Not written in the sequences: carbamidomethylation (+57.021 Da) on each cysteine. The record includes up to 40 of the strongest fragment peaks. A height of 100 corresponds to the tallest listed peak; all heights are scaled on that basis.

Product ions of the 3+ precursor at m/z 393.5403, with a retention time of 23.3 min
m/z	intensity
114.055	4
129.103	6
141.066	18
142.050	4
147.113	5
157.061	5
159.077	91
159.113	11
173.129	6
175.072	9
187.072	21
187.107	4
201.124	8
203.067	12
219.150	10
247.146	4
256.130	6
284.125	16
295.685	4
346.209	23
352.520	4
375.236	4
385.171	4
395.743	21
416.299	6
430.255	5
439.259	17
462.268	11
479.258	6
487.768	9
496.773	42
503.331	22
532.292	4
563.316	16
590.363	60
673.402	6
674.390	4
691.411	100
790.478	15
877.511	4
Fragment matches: 147.113 -> y1 +K; 416.299 -> y3 +LR; 503.331 -> y4 +S; 590.363 -> y5 +S; 295.685 -> y5++; 691.411 -> y6 +T; 346.209 -> y6++; 790.478 -> y7 +V; 395.743 -> y7++; 877.511 -> y8 +S; 439.259 -> y8++; 496.773 -> y9++ +N[+0.9840]; 532.292 -> y10++ +A; 187.072 -> b2 +DA; 129.103 -> y1-H2O; 673.402 -> y6-H2O; 674.390 -> y6-NH3; 430.255 -> y8-H2O++; 487.768 -> y9-H2O++; 159.077 -> a2; 157.061 -> SS-H2O internal; 159.113 -> SV-CO internal; 173.129 -> VT-CO internal; 175.072 -> SS internal; 187.107 -> SV internal; 201.124 -> VT internal; 203.067 -> N[+0.9840]S internal
Candidates, best first:
1. DAN[+0.9840]SVTSSLRK (confidence 99%)
Modified residues: deamidation on N3
Molecular formula: C47H83N15O20
Theoretical neutral mass: 1177.5939 Da
Bonds covered: 9 of 10
Species: Homo sapiens
Order not shown by the fragments: L9-R10

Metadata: Source species: Homo sapiens. Digestion protease: trypsin. The method of fragmentation was HCD.